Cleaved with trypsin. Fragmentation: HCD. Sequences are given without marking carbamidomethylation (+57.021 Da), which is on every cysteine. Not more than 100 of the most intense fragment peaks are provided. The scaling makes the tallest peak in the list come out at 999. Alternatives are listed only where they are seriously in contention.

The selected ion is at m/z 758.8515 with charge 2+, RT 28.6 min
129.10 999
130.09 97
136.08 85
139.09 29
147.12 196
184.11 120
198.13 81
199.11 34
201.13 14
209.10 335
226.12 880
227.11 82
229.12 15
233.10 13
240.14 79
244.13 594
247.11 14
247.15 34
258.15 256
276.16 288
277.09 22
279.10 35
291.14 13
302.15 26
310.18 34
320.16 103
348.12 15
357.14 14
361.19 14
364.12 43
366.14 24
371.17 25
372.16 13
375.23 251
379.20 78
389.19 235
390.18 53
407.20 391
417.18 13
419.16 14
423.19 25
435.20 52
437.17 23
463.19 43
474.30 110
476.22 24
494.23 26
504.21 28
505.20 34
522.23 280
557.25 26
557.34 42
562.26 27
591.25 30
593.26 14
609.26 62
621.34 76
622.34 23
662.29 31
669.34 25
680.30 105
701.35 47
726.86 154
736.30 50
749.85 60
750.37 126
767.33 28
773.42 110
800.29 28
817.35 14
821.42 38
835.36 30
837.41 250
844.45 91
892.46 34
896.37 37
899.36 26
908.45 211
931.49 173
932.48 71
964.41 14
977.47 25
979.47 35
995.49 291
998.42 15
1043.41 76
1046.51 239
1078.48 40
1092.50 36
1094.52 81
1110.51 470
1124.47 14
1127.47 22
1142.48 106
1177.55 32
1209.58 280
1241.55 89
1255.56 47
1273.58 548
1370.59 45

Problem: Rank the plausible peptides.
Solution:
1) DKYDSASEM[Oxidation]VVEK (confident)

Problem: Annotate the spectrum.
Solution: 129.10 (y1-H2O), 226.12 (b2-H2O), 244.13 (b2), 1273.58 (y11), 1110.51 (y10), 407.20 (b3), 995.49 (y9), 276.16 (y2), 1209.58 (y11-CH4SO), 522.23 (b4), 258.15 (y2-H2O), 375.23 (y3), 837.41 (y7), 1046.51 (y10-CH4SO), 389.19 (b3-H2O), 908.45 (y8), 147.12 (y1), 931.49 (y9-CH4SO), 726.86 (parent-CH4SO^2), 773.42 (y7-CH4SO), 474.30 (y4), 1142.48 (b10), 680.30 (b6), 130.09 (y1-NH3), 844.45 (y8-CH4SO), 1241.55 (b11), 136.08 (immonium Y), 227.11 (b2-NH3), 379.20 (a3), 1043.41 (b9), 609.26 (b5), 749.85 (parent-H2O^2), 701.35 (y12^2), 1255.56 (y11-H2O), 1370.59 (b12), 364.12 (int SEM[Oxidation]), 463.19 (int SEM[Oxidation]V), 557.34 (y5-CH4SO), 1078.48 (b10-CH4SO), 896.37 (b8), 1092.50 (y10-H2O), 279.10 (int YD), 505.20 (b4-NH3), 1177.55 (b11-CH4SO), 662.29 (b6-H2O), 591.25 (b5-H2O), 504.21 (b4-H2O), 767.33 (b7), 494.23 (a4), 977.47 (y9-H2O), 669.34 (y12-CH4SO^2), 366.14 (int YDS), 437.17 (int YDSA), 277.09 (int EM[Oxidation]), 229.12 (int VE), 348.12 (int YDS-H2O), 247.11 (int M[Oxidation]V), 201.13 (int VE-CO), 1124.47 (b10-H2O)

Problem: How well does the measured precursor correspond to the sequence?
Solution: The calculated value is m/z 758.8454, and the resulting error is +8.0 ppm.

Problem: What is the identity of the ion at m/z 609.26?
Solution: The peak at m/z 609.26 belongs to b5, i.e. the first 5 residues (DKYDS), charge 1+.

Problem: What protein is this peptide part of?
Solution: Proto-oncogene Wnt-3 (WNT3, P56703), residues 236 to 248; it is shared, with other genes numbering 1.